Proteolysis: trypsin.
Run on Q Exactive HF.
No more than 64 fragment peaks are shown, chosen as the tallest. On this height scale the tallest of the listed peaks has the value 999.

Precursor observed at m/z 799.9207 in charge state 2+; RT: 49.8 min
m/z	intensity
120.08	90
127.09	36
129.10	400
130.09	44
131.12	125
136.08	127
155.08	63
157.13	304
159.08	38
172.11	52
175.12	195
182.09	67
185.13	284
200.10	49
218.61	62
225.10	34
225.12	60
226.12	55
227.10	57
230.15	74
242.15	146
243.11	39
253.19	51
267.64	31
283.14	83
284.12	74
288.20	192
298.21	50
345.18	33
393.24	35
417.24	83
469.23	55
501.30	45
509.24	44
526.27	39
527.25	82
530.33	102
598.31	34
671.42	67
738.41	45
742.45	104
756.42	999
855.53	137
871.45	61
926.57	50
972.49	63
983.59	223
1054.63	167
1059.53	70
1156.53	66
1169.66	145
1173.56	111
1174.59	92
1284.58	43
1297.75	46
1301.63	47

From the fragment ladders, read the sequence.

From precursor m/z 799.9207 and charge 2+, the neutral mass comes to 1597.827 Da.

The y ions, taken from the C-terminus, build up from water plus a proton (19.018):
y1 175.12: +156.10 = R
y2 288.20: +113.08 = L/I
y3 417.24: +129.04 = E
y4 530.33: +113.09 = L/I
y6 756.42: +226.09 = possibly E + P (order not shown)
y7 871.45: +115.03 = D
y8 972.49: +101.04 = T
y9 1059.53: +87.04 = S
y10 1173.56: +114.03 = N
y11 1301.63: +128.07 = Q
From the final y ion to the whole peptide (MH+): 297.20 = a gap that this step does not resolve

The b series goes from the N-terminus, and its starting value is a proton (1.007):
b2 185.13: +184.12 = possibly A + L/I (order not shown)
b3 298.21: +113.08 = L/I

Sequence with mass gaps: {184.12}LQNSTD{226.09}LELR. Each L may be isoleucine.

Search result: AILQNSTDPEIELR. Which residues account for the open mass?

AI weighs 184.121, for the gap of 184.12.
PE weighs 226.095, for the gap of 226.09.
Its calculated mass is 1597.831 Da, and the precursor gives 1597.827.

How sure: 99%
Assignments: 157.13 is a2+; 175.12 is y1+; 185.13 is b2+; 227.10 is internal PE; 242.15 is internal LQ; 243.11 is internal QN; 288.20 is y2+; 298.21 is b3+; 417.24 is y3+; 469.23 is internal PEIE; 530.33 is y4+; 738.41 is y6-H2O+; 756.42 is y6+; 871.45 is y7+; 972.49 is y8+; 1059.53 is y9+; 1156.53 is y10-NH3+; 1173.56 is y10+; 1301.63 is y11+